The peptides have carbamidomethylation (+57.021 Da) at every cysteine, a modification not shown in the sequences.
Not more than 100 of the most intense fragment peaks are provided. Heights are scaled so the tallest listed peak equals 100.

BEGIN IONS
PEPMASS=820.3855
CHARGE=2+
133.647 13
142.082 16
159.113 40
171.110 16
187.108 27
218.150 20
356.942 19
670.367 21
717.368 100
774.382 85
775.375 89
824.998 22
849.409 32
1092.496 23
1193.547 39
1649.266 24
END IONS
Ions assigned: y(2) (218.15); y(8) (849.41); y(10) (1092.50); y(11) (1193.55); b(2) (187.11); y(7)-H2O (774.38); a(2) (159.11)
Leading candidate: SVLM(+15.99)TNEGW(+15.99)ADSVAK, probability 0.35
Observed mass: 1638.756 Da

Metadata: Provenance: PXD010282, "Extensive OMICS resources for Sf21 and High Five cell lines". Organisms in this study: Spodoptera frugiperda and Trichoplusia ni. The sample: strain: High Five; material: cells; extract: tryptic peptides, high pH reversed-phase prefractionated; method: MaxQuant Andromeda peak list, HCD FTMS. Cleavage enzyme: trypsin. The software merged each recognised isotope cluster into one peak at charge 1.